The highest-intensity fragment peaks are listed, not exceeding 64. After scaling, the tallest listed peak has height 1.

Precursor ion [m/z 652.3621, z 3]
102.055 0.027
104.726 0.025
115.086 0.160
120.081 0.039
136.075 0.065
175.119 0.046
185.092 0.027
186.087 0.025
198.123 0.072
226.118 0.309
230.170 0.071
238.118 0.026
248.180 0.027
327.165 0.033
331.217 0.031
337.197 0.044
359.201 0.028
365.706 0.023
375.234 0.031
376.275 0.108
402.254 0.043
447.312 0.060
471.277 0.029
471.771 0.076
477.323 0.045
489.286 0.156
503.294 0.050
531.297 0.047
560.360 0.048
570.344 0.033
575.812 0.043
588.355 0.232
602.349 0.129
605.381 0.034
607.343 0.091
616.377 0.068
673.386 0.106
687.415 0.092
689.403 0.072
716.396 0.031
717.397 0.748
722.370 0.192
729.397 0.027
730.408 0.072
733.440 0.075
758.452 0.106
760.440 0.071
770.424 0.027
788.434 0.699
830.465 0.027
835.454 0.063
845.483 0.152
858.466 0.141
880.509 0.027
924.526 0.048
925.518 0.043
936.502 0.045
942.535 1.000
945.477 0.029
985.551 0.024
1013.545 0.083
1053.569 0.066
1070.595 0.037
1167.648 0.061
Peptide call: [+229.1629]-TASVEAPQPSAALQSLR
Match confidence: high, 99%
Modifications: a TMT 6/10/11-plex tag on the N-terminus | Molecular formula: C81[13C]4H144N23[15N]O28 | Calculated mass: 1954.0686 Da | Share of listed intensity explained: 72% | Bonds covered: 15 of 16 | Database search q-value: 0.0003 | Source protein: MIF4G domain-containing protein (CTHT_0071550, G0SFP0)
Fragment matches: imm E 102.055, y1 175.119, int PS 185.092, int PQ-CO 198.123, int PQ 226.118, tag ion 230.170, int PSAA 327.165, b1 331.217, y3 375.234, b2 402.254, b3-H2O 471.277, y9²⁺ 471.771, b3 489.286, y4 503.294, a4 560.360, b4-H2O 570.344, y11-NH3²⁺ 575.812, b4 588.355, y5 616.377, y6 687.415, a5 689.403, b5 717.397, y7 758.452, a6 760.440, b6-H2O 770.424, b6 788.434, y8 845.483, y9-H2O 924.526, y9-NH3 925.518, y9 942.535, a8 985.551, b8 1013.545, y10-NH3 1053.569, y10 1070.595, y11 1167.648

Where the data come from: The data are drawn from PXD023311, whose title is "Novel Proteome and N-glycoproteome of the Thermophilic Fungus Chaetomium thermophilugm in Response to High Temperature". The sample was obtained from Thermochaetoides thermophila. The sample: strain: CGMCC 3.17990; material: mycelium; medium: CCM medium; time: 3 days growth; temperature: 30, 50 and 55 °C mixed in one TMT set; fraction: 8. Cleavage enzyme: trypsin. Instrument and fragmentation method: Q Exactive Plus, HCD.